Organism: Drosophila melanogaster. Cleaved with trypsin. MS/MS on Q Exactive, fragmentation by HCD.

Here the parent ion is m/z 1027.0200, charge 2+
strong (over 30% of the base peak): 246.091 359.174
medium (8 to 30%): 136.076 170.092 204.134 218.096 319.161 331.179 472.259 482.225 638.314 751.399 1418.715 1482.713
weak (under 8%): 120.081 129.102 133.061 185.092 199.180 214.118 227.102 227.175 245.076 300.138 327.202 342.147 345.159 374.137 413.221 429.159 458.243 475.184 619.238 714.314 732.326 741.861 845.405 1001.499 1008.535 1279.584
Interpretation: NMIIVPEM(ox)TGSIIGVYN(deam)GK
Reliability: 0.98
Modified residues: oxidation on M8 and deamidation on N17
Matched intensity: 81%
Source protein: 40S ribosomal protein S15 (RpS15, Q7JZW2)
Position in protein: 85-103
Measured neutral mass: 2052.025 Da
Annotation: {"204.134": "y2+ +GK", "319.161": "y3+ +N(deam)", "482.225": "y4+ +Y", "638.314": "y6+ +GV", "751.399": "y7+ +I", "1008.535": "y10+ +GSI", "1482.713": "y14+", "741.861": "y14++", "246.091": "b2+ +NM", "359.174": "b3+ +I", "472.259": "b4+ +I", "129.102": "y1-H2O+", "1418.715": "y14-CH4SO+", "342.147": "b3-NH3+", "218.096": "a2+", "331.179": "a3+", "199.180": "int(II-CO)", "227.102": "int(PE)", "227.175": "int(II)", "374.137": "int(PEM(ox))", "475.184": "int(PEM(ox)T)", "619.238": "int(PEM(ox)TGS)", "136.076": "immonium Y"}